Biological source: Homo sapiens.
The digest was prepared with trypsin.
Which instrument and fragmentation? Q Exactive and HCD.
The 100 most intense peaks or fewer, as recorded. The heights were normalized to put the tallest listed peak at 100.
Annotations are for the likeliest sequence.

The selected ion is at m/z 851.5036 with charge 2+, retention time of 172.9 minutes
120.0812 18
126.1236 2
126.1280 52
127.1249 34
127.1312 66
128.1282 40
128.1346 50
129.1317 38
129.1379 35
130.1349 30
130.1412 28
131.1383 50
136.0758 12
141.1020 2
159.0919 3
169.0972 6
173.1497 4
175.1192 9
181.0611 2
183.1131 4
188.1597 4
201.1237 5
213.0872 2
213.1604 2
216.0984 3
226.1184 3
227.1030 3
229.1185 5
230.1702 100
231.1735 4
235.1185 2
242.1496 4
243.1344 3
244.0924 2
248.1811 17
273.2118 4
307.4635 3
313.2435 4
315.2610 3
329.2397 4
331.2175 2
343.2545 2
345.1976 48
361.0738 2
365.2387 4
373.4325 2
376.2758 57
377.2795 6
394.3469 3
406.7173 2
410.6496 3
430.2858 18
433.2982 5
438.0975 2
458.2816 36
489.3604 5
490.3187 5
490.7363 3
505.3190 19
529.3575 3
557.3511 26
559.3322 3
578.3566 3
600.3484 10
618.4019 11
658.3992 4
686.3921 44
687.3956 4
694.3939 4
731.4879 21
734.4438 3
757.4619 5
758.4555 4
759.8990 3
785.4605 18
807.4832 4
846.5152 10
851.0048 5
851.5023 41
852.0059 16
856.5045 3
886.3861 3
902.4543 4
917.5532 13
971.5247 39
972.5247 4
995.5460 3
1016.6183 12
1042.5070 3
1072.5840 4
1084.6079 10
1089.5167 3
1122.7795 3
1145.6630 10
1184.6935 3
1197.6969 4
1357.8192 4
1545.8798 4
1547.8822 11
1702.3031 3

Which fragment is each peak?
126.1236 [reporter] | 126.1280 [reporter] | 127.1249 [reporter] | 127.1312 [reporter] | 128.1282 [reporter] | 128.1346 [reporter] | 129.1317 [reporter] | 129.1379 [reporter] | 130.1349 [reporter] | 130.1412 [reporter] | 131.1383 [reporter] | 201.1237 [internal VE-CO] | 213.1604 [internal LV] | 229.1185 [internal VE] | 230.1702 [cleaved tag] | 231.1735 [cleaved tag isotope] | 243.1344 [internal LE] | 345.1976 [b1] | 376.2758 [y1] | 377.2795 [y1 isotope] | 430.2858 [a2] | 458.2816 [b2] | 505.3190 [y2] | 529.3575 [a3] | 557.3511 [b3] | 618.4019 [y3] | 658.3992 [a4] | 686.3921 [b4] | 687.3956 [b4 isotope] | 731.4879 [y4] | 757.4619 [a5] | 785.4605 [b5] | 846.5152 [y5] | 851.5023 [precursor++] | 852.0059 [precursor++ isotope] | 856.5045 [b6] | 917.5532 [y6] | 971.5247 [b7] | 972.5247 [b7 isotope] | 1016.6183 [y7] | 1084.6079 [b8] | 1145.6630 [y8] | 1197.6969 [b9] | 1357.8192 [y10]

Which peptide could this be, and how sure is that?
{"[TMT6plex]-DLVEVADILEK[TMT6plex]": "99%"}